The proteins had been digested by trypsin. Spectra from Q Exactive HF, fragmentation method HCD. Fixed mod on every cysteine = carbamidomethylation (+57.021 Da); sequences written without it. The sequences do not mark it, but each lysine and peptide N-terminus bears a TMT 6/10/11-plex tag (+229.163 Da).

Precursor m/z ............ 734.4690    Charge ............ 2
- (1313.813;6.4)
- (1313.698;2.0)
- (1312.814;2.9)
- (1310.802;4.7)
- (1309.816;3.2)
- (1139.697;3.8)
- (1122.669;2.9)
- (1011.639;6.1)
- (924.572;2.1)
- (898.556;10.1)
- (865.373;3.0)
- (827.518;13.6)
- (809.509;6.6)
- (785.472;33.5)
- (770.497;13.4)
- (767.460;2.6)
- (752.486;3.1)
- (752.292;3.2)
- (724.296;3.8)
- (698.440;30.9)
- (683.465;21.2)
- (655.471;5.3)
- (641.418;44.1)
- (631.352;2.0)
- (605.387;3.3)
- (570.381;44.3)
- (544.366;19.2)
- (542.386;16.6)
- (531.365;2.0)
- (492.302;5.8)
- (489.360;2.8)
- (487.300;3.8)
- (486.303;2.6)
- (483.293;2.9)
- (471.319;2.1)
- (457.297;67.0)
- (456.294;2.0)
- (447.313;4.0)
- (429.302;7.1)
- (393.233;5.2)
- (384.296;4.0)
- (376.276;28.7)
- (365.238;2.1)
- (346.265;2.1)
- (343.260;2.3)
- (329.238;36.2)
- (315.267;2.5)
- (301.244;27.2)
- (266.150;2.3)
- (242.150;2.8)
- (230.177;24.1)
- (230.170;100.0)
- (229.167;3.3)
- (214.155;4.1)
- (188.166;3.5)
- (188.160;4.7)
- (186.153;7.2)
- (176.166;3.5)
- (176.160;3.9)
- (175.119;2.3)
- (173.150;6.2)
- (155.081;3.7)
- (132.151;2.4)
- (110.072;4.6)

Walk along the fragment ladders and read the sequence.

Precursor m/z 734.4690, charge 2+, neutral mass 1466.923 Da.

We read the y series from the C-terminus, starting from water plus a proton (19.018):
y1 376.276: +357.258 = K(+229.16)
y2 447.313: +71.037 = A
y3 544.366: +97.053 = P
y4 641.418: +97.052 = P
y5 698.440: +57.022 = G
y6 785.472: +87.032 = S
y7 898.556: +113.084 = L/I
y8 1011.639: +113.083 = L/I
y9 1139.697: +128.058 = Q
Last y ion to whole peptide (MH+): 328.23 = V with the terminal +229.16

b ladder, read from the N-terminal end, beginning with a proton (1.007):
b1 329.238: +328.231 = V with the terminal +229.16
b2 457.297: +128.059 = Q
b3 570.381: +113.084 = L/I
b4 683.465: +113.084 = L/I
b5 770.497: +87.032 = S
b6 827.518: +57.021 = G
b7 924.572: +97.054 = P
End of the b ladder to MH+ - H2O: 525.35 = unidentified residues

The sequence assigned to this spectrum is VQLISGPPAK, and its computed mass is 1466.923 Da. Note that the steps do not separate L from I.

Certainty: confident
Annotated peaks: 155.081 -> int GP | 214.155 -> int QL-CO | 230.170 -> whole tag | 242.150 -> int QL | 266.150 -> int PPA | 301.244 -> a(1) | 329.238 -> b(1) | 376.276 -> y(1) | 429.302 -> a(2) | 447.313 -> y(2) | 457.297 -> b(2) | 542.386 -> a(3) | 544.366 -> y(3) | 570.381 -> b(3) | 641.418 -> y(4) | 655.471 -> a(4) | 683.465 -> b(4) | 698.440 -> y(5) | 752.486 -> b(5)-H2O | 767.460 -> y(6)-H2O | 770.497 -> b(5) | 785.472 -> y(6) | 809.509 -> b(6)-H2O | 827.518 -> b(6) | 898.556 -> y(7) | 924.572 -> b(7) | 1011.639 -> y(8) | 1122.669 -> y(9)-NH3 | 1139.697 -> y(9)